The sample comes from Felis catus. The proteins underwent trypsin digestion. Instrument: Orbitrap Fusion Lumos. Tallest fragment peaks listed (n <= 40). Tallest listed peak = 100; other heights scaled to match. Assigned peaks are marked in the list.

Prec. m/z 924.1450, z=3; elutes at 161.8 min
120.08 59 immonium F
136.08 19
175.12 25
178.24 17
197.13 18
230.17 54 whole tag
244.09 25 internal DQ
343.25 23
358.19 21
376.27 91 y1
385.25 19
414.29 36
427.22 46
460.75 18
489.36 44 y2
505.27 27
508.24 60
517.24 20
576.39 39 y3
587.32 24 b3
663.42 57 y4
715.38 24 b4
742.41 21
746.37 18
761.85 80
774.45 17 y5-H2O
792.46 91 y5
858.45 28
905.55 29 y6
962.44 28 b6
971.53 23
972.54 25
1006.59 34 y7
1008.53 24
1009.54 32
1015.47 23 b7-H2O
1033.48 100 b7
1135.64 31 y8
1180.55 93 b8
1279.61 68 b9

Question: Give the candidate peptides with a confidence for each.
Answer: [TMT6plex]-ELDQC[Carbamidomethyl]SAFVNEIETIESSLK[TMT6plex] 99%

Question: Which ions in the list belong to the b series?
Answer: b3, b4, b6, b7, b8 and b9.

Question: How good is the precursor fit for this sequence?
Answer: The computed m/z is 924.1456; the error is therefore -0.6 ppm.